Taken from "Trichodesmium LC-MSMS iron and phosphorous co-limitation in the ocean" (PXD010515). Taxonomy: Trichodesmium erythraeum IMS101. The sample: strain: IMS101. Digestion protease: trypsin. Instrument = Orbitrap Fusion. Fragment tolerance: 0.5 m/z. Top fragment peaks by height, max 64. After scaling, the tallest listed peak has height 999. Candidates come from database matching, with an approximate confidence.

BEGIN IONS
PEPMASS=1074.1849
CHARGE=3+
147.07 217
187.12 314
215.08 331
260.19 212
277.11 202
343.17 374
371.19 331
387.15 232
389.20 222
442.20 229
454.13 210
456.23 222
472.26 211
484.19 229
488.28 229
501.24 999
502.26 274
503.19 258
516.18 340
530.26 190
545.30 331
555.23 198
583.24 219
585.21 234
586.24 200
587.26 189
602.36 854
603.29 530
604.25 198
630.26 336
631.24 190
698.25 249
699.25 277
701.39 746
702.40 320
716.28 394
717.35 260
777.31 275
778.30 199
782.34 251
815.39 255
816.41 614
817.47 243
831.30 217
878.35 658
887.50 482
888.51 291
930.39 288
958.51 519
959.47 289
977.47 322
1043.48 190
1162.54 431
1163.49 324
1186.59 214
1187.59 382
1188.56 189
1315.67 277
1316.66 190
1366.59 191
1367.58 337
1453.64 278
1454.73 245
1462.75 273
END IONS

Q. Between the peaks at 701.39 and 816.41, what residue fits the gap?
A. The distance between the peaks is 115.02, which fits the residue mass of aspartate (D), 115.03.

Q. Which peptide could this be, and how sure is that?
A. TLADAEDDVLSGGTGNELFELDAADVGGVEIK
Match probability: 0.99
Alternatives: none

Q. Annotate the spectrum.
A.
602.36: y6
701.39: y7
816.41: y8
958.51: y10
887.50: y9
716.28: b7
1187.59: b12
1367.58: b28++
215.08: b2
545.30: y5
371.19: y3-H2O
702.40: y7 isotope
187.12: a2
888.51: y9 isotope
959.47: y10 isotope
930.39: b9
1315.67: y13
1462.75: y14
698.25: b7-H2O
817.47: y8 isotope
488.28: y4
389.20: y3
583.24: b6-H2O
831.30: b8
147.07: y1
1186.59: y12
260.19: y2
472.26: b5
454.13: b5-H2O
1316.66: y13 isotope
1043.48: b10
1188.56: b12 isotope

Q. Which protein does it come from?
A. Hemolysin-type calcium-binding region (Tery_0419, Q119E3), residues 688 to 719.

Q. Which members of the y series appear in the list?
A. y1, y2, y3, y4, y5, y6, y7, y8, y9, y10, y12, y13 and y14.